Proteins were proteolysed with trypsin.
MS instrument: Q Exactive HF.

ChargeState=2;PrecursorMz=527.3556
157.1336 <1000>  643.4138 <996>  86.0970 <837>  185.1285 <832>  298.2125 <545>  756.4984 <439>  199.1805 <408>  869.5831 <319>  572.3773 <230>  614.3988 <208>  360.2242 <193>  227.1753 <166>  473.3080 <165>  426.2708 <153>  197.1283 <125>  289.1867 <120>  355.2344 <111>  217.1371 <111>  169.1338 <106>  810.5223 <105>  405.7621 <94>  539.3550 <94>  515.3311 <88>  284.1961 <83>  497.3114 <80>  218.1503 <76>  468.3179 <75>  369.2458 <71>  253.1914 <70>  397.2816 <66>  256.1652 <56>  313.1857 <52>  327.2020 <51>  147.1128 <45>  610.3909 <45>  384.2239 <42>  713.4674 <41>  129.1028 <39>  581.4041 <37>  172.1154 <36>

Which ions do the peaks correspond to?
- 147.11: y1
- 218.15: y2
- 289.19: y3
- 360.22: y4
- 473.31: y5
- 572.38: y6
- 643.41: y7
- 756.50: y8
- 869.58: y9
- 185.13: b2
- 298.21: b3
- 581.40: b6
- 129.10: y1-H2O
- 157.13: a2
- 199.18: int. IL-CO
- 227.18: int. IL
- 256.17: int. IAA
- 284.20: int. IAV
- 327.20: int. IAAA
- 355.23: int. AVIA
- 397.28: int. LIAV
- 86.10: L/I immonium

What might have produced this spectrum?
1. AILIAVIAAAK (confidence 0.99)
Likely co-fragmented peptide: MLPVVALVGR (2+), giving y5 515.33, y6 614.40, y7 713.47, y8 810.52